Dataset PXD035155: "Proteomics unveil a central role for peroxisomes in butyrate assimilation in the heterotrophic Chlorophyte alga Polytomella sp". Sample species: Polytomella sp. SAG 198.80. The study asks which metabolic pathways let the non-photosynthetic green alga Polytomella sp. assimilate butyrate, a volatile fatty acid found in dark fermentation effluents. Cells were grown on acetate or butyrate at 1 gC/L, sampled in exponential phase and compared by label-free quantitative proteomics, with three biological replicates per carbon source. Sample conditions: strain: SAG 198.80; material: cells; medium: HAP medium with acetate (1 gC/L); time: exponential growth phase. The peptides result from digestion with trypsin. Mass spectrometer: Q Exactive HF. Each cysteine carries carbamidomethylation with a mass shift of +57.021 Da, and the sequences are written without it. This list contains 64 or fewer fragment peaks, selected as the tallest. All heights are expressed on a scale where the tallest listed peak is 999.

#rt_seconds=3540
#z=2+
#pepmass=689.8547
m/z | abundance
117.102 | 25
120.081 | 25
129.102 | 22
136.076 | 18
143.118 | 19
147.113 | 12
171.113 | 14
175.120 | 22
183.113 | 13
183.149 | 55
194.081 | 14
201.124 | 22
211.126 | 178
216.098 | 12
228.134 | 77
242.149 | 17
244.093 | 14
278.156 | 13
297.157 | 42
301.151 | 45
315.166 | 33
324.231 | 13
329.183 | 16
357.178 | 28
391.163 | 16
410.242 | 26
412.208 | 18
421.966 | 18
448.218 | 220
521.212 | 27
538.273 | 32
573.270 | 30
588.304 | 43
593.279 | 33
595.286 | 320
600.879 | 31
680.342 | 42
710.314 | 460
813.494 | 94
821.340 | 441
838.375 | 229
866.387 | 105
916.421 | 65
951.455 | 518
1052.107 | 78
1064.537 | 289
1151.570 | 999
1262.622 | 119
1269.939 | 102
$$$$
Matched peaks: 147.113 (y1 +K), 301.151 (y3 +N(-nh3)G), 448.218 (y4 +F), 595.286 (y5 +F), 710.314 (y6 +D), 838.375 (y7 +Q), 951.455 (y8 +L), 1064.537 (y9 +L), 1151.570 (y10 +S), 228.134 (b2 +VQ), 315.166 (b3 +S), 129.102 (y1-H2O), 821.340 (y7-NH3), 297.157 (b3-H2O), 410.242 (b4-H2O), 183.113 (int. SL-H2O), 201.124 (int. SL), 216.098 (int. QS), 242.149 (int. LQ), 244.093 (int. QD), 329.183 (int. QSL), 357.178 (int. LQD), 391.163 (int. QDF), 120.081 (immonium F)
Proposed peptide: VQSLLQDFFN(-nh3)GK
Reliability: likely